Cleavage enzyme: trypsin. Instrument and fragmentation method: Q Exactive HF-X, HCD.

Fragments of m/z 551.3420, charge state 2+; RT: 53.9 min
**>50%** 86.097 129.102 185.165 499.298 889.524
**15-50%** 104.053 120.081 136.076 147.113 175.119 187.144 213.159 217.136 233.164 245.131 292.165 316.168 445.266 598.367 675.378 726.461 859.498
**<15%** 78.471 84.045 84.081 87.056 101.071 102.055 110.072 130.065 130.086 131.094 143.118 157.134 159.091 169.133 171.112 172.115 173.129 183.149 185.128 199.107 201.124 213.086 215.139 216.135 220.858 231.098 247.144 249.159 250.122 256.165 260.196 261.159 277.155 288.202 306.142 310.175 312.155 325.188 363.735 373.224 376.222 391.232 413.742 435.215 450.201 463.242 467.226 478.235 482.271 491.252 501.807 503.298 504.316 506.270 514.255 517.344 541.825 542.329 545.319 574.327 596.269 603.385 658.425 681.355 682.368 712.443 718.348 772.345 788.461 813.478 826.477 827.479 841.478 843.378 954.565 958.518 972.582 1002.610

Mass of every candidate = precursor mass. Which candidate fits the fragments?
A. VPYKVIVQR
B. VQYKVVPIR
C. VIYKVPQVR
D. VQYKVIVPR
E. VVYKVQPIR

Answer: C (VIYKVPQVR). The b and y ion matches total 3 for A, 4 for B, 13 for C, 3 for D and 4 for E.

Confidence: 99%
Fragment ions: 84.045 imm. Q-NH3 | 84.081 imm. K-NH3 | 86.097 imm. L/I | 101.071 imm. Q | 136.076 imm. Y | 175.119 y1 | 185.165 a2 | 213.159 b2 | 249.159 internal-IY-CO | 277.155 internal-IY | 292.165 internal-YK | 325.188 internal-VPQ | 363.735 y6²⁺ | 376.222 b3 | 391.232 internal-YKV | 445.266 y7²⁺ | 482.271 y4-NH3 | 499.298 y4 | 501.807 y8²⁺ | 504.316 b4 | 598.367 y5 | 603.385 b5 | 726.461 y6 | 889.524 y7 | 1002.610 y8